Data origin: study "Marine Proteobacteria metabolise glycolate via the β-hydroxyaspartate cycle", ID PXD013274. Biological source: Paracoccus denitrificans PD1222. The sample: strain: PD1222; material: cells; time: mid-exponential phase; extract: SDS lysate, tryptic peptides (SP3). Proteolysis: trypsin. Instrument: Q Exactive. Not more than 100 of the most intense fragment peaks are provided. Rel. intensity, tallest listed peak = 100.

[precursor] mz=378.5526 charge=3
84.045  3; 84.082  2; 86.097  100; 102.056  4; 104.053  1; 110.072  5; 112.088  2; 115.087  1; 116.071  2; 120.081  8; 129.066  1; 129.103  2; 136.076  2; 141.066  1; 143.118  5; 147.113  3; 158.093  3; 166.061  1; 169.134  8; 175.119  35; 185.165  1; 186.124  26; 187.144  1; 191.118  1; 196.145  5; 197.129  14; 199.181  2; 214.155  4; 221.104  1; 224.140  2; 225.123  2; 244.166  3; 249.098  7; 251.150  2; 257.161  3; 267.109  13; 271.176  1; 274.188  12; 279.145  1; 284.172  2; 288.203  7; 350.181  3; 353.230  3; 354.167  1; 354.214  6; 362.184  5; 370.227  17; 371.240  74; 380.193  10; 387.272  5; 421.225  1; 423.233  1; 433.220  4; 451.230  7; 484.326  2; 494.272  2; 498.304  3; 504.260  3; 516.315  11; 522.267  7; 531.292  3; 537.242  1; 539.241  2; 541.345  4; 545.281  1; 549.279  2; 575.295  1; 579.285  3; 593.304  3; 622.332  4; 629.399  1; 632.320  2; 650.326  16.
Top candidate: EHLAAAGIPVR (very strong)
PTMs: none
Monoisotopic mass: 1132.6353 Da
Precursor error: +0.6 ppm
Backbone bonds with an ion: 9 of 10
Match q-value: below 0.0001
Protein's organism: Paracoccus denitrificans
Fragment matches: 86.097: imm L/I | 371.240: y3 | 175.119: y1 | 186.124: y3^2+ | 650.326: b7 | 197.129: internal PV | 267.109: b2 | 274.188: y2 | 380.193: b3 | 169.134: internal PV-CO | 249.098: b2-H2O | 451.230: b4 | 522.267: b5 | 354.214: y3-NH3 | 110.072: imm H | 362.184: b3-H2O | 433.220: b4-H2O | 541.345: y5 | 622.332: a7 | 102.056: a1 | 158.093: y1-NH3 | 353.230: y3-H2O | 84.045: imm E-H2O | 257.161: y2-NH3 | 593.304: b6 | 504.260: b5-H2O | 251.150: internal HL | 632.320: b7-H2O | 112.088: imm R-NH3 | 484.326: y4 | 494.272: a5 | 129.066: internal AG | 271.176: y5^2+ | 575.295: b6-H2O | 423.233: a4